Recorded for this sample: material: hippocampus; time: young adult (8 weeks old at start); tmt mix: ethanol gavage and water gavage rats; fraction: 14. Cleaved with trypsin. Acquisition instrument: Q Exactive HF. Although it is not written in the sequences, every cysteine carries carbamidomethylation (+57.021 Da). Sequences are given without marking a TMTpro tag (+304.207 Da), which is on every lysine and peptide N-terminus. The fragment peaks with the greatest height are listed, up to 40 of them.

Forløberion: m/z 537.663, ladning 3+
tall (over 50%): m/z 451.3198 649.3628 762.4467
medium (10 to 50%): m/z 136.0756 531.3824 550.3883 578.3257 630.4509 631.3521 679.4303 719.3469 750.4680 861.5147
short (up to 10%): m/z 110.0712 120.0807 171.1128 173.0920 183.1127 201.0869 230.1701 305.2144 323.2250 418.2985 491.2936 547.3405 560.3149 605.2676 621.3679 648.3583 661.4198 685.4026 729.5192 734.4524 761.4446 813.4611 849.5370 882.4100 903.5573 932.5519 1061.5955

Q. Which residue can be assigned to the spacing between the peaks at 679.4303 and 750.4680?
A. The distance between the peaks is 71.0377, which fits the residue mass of alanine (A), 71.0371.

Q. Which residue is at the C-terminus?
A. The residue is lysine (K).

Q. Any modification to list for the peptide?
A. No reportable modification.

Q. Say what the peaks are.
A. b4 762.45; b3 649.36; y1 451.32; y2 550.39; y4 750.47; b5 861.51; y3 679.43; b2 578.33; b3-H2O 631.35; int. AE 201.09; a4 734.45; b2-H2O 560.31; b1 491.29; cleaved tag 305.21; int. AE-CO 173.09; a3 621.37; b6 932.55; y3-H2O 661.42; int. VA 171.11; b7 1061.60; y5 849.54

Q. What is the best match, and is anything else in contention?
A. WSALVAEVK (confident)

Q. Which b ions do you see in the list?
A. b1, b2, b3, b4, b5, b6 and b7.

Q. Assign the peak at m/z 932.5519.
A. The peak at m/z 932.5519 is b6: the first 6 residues (WSALVA), charge 1+.